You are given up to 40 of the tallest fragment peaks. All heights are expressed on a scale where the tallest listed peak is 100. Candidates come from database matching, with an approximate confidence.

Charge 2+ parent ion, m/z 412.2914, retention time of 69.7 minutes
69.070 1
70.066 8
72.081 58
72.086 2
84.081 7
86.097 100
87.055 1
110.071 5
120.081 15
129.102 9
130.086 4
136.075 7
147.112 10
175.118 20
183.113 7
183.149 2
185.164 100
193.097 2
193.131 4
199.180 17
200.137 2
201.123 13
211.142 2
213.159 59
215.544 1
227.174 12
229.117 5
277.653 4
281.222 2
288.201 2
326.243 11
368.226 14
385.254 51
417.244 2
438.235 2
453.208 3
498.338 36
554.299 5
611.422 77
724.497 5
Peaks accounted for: 175.12 = y1 +R | 288.20 = y2 +I | 385.25 = y3 +P | 498.34 = y4 +L | 611.42 = y5 +L | 213.16 = b2 +VL | 326.24 = b3 +L | 368.23 = y3-NH3 | 185.16 = a2 | 183.15 = internal LP-CO | 199.18 = internal LL-CO | 211.14 = internal LP | 227.17 = internal LL | 70.07 = immonium P | 72.08 = immonium V | 86.10 = immonium L/I
Match: VLLLPIR
Probability: 99%
Calculated mass: 822.5691 Da; Precursor error: -1.0 ppm; Protein match: Uncharacterized protein (100123404, A0A7M7G8C6); Protein positions: 131-137; Organism: Nasonia vitripennis; Residues the ladder does not order: V1-L2

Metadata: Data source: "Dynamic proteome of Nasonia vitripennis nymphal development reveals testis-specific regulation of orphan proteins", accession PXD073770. Sample source (organism): Nasonia vitripennis. The digesting enzyme was trypsin. MS used: Q Exactive HF.